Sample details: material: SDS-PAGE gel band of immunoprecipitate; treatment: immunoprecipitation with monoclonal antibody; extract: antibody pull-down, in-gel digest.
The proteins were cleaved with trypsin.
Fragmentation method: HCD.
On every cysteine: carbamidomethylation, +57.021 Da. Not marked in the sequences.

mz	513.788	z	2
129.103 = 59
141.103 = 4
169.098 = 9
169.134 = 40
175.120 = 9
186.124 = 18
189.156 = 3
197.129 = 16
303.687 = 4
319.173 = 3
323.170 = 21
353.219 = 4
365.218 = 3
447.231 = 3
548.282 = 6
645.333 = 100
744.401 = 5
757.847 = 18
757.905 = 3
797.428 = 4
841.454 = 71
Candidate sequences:
1) GKPVPTQGSR (99%)
Modifications: none; Elemental formula: C43H75N15O14; Matched intensity: 75%; Protein match: 2',3'-cyclic-nucleotide 3'-phosphodiesterase (CNP, P09543); Taxon: Homo sapiens; Observed mass: 1025.561 Da; Order not fixed by the main ion series: G1-K2, G8-S9
Peaks accounted for:
129.103 = 59 (?)
141.103 = 4 (?)
169.098 = 9 (b2-NH3)
169.134 = 40 (int(PV-CO))
175.120 = 9 (y1)
186.124 = 18 (b2)
189.156 = 3 (?)
197.129 = 16 (int(PV))
303.687 = 4 (?)
319.173 = 3 (y3)
323.170 = 21 (y6 2+)
353.219 = 4 (?)
365.218 = 3 (b4-NH3)
447.231 = 3 (y4)
548.282 = 6 (y5)
645.333 = 100 (y6)
744.401 = 5 (y7)
757.847 = 18 (?)
757.905 = 3 (?)
797.428 = 4 (?)
841.454 = 71 (y8)